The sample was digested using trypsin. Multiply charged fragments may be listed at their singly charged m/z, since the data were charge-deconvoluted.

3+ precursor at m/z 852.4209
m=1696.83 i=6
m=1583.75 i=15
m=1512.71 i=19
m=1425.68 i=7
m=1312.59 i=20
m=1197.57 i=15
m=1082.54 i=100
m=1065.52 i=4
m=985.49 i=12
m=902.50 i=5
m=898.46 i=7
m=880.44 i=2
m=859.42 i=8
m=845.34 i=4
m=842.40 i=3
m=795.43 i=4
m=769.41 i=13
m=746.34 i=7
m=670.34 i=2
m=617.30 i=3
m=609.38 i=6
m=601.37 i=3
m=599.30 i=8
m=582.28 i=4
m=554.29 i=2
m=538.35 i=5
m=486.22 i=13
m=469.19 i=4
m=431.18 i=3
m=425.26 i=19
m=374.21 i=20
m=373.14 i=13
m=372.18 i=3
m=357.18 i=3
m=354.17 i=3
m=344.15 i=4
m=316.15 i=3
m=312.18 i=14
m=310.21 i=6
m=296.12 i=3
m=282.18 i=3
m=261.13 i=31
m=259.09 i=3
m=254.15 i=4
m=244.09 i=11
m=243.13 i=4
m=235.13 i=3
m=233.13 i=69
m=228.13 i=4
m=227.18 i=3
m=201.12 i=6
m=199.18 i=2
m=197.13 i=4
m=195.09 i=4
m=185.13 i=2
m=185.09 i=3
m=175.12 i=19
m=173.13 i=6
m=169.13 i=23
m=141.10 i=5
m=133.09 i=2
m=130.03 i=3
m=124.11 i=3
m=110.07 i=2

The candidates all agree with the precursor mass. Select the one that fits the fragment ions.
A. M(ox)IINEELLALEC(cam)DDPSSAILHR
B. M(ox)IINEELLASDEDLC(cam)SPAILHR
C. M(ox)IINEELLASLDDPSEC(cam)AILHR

Choice C (M(ox)IINEELLASLDDPSEC(cam)AILHR). b and y ions with a match: 13 for A, 14 for B and 20 for C.

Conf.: very high
Labelled peaks: 175.12 = y1, 312.18 = y2, 425.26 = y3, 538.35 = y4, 609.38 = y5, 769.41 = y6, 898.46 = y7, 985.49 = y8, 1082.54 = y9, 1197.57 = y10, 1312.59 = y11, 1425.68 = y12, 1512.71 = y13, 1583.75 = y14, 1696.83 = y15, 261.13 = b2, 374.21 = b3, 617.30 = b5, 746.34 = b6, 859.42 = b7, 1065.52 = y9-NH3, 197.13 = b2-CH4SO, 310.21 = b3-CH4SO, 795.43 = b7-CH4SO, 842.40 = b7-NH3, 233.13 = a2, 173.13 = int. SL-CO, 185.09 = int. PS, 185.13 = int. LA, 199.18 = int. II-CO, 201.12 = int. SL, 227.18 = int. II, 228.13 = int. IN, 243.13 = int. EL, 244.09 = int. NE, 259.09 = int. EE, 316.15 = int. SLD, 344.15 = int. LDD, 354.17 = int. EEL-H2O, 357.18 = int. INE, 372.18 = int. EEL, 373.14 = int. NEE, 431.18 = int. SLDD, 486.22 = int. INEE, 110.07 = H immonium